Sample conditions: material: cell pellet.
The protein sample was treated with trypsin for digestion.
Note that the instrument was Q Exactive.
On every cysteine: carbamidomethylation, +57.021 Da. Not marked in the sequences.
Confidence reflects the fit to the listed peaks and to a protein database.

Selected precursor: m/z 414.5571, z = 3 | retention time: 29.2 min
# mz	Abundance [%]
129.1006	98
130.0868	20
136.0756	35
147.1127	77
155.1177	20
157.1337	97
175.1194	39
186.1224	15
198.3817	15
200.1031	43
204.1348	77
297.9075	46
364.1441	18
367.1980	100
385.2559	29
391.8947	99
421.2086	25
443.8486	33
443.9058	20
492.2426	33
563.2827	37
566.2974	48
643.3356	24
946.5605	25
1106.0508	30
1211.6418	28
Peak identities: 129.1006 -> y1-H2O, 130.0868 -> y1-NH3, 136.0756 -> imm. Y, 147.1127 -> y1, 186.1224 -> y2-H2O, 204.1348 -> y2, 367.1980 -> y3, 421.2086 -> b3, 492.2426 -> b4, 563.2827 -> b5, 566.2974 -> y5
Top hit: KYEAAIAQYGK (99%)
Molecular formula: C57H88N14O17 | Precursor mass error: +3.4 ppm | Bond coverage: 7 of 10 | Precursor neutral mass: 1240.649 Da | Order taken from the database: K1-E3, A7-Q8